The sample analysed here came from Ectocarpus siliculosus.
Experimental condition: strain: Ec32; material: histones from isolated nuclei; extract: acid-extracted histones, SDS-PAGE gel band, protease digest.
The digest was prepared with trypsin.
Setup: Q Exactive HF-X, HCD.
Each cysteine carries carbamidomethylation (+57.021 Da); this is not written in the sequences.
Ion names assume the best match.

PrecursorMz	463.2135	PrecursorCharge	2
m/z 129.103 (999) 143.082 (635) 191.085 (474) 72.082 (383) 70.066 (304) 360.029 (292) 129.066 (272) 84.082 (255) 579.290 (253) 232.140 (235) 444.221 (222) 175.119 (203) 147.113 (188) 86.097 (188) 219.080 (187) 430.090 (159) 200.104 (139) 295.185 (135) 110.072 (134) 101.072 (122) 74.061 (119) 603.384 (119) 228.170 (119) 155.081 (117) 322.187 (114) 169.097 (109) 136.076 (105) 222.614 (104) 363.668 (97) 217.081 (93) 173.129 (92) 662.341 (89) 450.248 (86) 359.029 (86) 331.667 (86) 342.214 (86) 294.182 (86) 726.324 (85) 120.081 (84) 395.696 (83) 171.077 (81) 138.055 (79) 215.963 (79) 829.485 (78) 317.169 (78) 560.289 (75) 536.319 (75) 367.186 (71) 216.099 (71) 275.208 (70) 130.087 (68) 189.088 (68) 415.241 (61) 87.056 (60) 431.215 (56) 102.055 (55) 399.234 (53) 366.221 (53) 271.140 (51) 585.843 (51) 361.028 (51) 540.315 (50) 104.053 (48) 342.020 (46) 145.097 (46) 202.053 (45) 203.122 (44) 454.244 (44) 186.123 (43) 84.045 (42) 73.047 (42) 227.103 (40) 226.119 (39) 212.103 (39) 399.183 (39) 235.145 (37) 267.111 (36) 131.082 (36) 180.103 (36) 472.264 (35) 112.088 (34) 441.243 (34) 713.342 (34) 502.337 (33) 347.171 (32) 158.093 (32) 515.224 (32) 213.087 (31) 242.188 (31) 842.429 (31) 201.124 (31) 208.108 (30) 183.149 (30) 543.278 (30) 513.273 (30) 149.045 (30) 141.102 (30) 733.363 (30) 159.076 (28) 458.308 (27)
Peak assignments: 175.12 is y1 +R; 322.19 is y2 +F; 450.25 is y3 +Q; 579.29 is y4 +E; 726.32 is y5 +M(+15.99); 363.67 is y5++; 399.18 is y6++ +A; 129.07 is b2 +AG; 200.10 is b3 +A; 158.09 is y1-NH3; 331.67 is y5-CH4SO++; 733.36 is y6-CH4SO; 367.19 is y6-CH4SO++; 101.07 is a2; 431.22 is precursor-CH4SO++; 84.05 is imm E-H2O; 102.06 is imm E; 104.05 is imm M; 112.09 is imm R-NH3; 120.08 is imm F
Best match: AGAM(+15.99)EQFR
ID confidence: 90%
Calculated mass: 924.4124 Da
Explained intensity: 19%
Bond coverage: 6 of 7
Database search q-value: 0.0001
From protein: White-brown-complex ABC transporter family (Partial) (Esi_0030_0093, D8LKI7)